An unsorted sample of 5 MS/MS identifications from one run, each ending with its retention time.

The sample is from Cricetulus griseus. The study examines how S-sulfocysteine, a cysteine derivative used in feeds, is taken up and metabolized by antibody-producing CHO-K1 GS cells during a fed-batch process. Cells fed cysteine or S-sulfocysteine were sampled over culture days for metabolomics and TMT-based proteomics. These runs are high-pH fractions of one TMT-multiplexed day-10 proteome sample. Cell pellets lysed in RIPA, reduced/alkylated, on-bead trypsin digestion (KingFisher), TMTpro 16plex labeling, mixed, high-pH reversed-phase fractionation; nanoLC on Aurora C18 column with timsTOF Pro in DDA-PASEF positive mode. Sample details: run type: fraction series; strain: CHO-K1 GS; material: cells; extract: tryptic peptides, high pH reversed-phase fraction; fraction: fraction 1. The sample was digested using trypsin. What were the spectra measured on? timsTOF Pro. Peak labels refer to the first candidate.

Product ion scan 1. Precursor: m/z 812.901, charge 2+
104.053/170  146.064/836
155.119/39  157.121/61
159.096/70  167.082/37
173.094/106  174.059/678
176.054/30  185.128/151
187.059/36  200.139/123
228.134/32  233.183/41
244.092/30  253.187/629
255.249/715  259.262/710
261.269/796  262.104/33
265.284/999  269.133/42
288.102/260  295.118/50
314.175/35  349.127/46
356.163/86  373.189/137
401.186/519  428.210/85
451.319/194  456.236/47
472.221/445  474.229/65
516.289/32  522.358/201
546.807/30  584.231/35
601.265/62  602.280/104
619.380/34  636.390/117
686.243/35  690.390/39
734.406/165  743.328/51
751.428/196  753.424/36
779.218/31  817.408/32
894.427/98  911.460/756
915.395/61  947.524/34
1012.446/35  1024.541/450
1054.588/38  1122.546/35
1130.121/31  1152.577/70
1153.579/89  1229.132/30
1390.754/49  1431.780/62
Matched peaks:
y_1	451.319
y_2	522.358
y_4	751.428
y_5	911.460
y_5++	456.236
y_6	1024.541
y_7	1153.579
b_1	174.059
b_2	288.102
b_3	401.186
b_4	472.221
b_5	601.265
y_3-NH3	619.380
y_4-NH3	734.406
y_5-NH3	894.427
b_5-NH3	584.231
a_1	146.064
a_3	373.189
internal-LA	185.128
internal-NL-CO	200.139
internal-NL	228.134
imm(M)	104.053
Peptide call: (ac)-MNLAEIC(cam)DNAK(tmtpro) [0.99]
Elution time: 124.4 minutes

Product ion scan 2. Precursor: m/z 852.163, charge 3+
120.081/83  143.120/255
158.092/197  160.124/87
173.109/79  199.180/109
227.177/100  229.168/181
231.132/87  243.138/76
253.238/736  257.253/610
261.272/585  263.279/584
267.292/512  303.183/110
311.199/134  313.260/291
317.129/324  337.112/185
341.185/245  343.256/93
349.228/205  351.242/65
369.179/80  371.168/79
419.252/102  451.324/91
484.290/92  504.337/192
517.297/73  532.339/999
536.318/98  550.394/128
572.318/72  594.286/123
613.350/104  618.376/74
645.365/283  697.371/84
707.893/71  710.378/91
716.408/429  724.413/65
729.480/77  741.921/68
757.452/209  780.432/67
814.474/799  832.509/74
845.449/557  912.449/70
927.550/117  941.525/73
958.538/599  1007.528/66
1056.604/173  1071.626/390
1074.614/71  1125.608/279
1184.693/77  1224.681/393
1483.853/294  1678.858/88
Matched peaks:
y_6	645.365
y_7	716.408
y_8	845.449
y_9	958.538
y_10	1071.626
y_10++	536.318
y_11	1184.693
b_1	419.252
b_2	532.339
b_4	757.452
b_5	814.474
b_6	927.550
b_7	1056.604
b_11	1483.853
y_1-NH3	158.092
b_8-H2O	1125.608
b_9-H2O	1224.681
a_2	504.337
internal-IL-CO	199.180
internal-IL	227.177
Peptide call: (tmtpro)-NIPQGLESVQILLEANATALR [0.90]
Elution time: 170.3 minutes

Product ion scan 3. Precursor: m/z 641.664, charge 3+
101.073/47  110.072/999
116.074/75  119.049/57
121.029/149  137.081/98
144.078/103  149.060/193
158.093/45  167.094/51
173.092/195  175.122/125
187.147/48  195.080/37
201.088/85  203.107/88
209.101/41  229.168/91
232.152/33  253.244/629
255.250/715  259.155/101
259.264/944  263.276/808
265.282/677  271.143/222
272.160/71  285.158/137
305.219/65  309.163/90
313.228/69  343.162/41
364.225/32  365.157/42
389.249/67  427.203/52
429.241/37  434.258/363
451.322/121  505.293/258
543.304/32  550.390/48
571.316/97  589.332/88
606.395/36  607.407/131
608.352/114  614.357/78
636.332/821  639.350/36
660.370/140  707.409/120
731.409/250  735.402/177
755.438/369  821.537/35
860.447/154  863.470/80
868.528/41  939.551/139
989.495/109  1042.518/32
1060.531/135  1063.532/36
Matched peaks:
y_1	175.122
y_3	389.249
y_5	589.332
y_6	660.370
y_7	731.409
y_8	860.447
y_9	989.495
y_10	1060.531
b_1	434.258
b_2	505.293
b_3	636.332
b_4	735.402
b_5	863.470
b_7	1063.532
y_1-NH3	158.093
y_5-H2O	571.316
y_10-H2O	1042.518
a_4	707.409
internal-EAAA	343.162
Peptide call: (tmtpro)-EAMVQAEEAAAEITR [0.99]
Elution time: 126.0 minutes

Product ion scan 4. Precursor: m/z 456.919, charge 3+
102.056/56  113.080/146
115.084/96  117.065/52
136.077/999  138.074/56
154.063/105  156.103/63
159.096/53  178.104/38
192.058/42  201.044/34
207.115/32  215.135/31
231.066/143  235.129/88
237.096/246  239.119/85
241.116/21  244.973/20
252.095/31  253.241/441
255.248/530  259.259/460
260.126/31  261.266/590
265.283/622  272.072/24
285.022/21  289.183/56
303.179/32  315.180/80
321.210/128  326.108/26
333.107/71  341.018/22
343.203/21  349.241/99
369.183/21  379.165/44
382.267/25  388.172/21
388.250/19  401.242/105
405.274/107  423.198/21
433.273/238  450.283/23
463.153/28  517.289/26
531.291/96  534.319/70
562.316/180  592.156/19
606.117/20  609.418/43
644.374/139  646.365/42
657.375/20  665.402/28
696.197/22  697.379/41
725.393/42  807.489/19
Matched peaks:
y_2	303.179
y_4	531.291
y_5	644.374
b_1	433.273
b_2	562.316
a_1	405.274
a_2	534.319
a_3	697.379
imm(E)	102.056
imm(Y)	136.077
Peptide call: (tmtpro)-QEYLEVQR [0.95]
Elution time: 71.6 minutes

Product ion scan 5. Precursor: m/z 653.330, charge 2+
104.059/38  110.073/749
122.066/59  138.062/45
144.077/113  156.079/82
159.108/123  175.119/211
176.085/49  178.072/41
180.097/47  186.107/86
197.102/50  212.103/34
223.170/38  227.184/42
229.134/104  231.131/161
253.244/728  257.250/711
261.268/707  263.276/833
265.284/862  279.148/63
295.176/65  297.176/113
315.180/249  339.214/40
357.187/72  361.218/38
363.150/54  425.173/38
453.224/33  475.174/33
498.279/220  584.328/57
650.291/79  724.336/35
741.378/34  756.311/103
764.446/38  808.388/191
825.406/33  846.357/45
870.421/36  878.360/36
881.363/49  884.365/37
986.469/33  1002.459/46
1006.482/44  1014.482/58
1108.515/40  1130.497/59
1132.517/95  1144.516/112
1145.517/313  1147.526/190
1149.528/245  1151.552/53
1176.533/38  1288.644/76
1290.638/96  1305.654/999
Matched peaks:
y_1	175.119
y_3	361.218
y_4	498.279
y_6	741.378
y_7	870.421
b_4	808.388
y_6-NH3	724.336
b_6-H2O	1014.482
prec	1305.654
imm(H)	110.073
Peptide call: (tmtpro)-MEQDHSVR [0.98]
Elution time: 29.5 minutes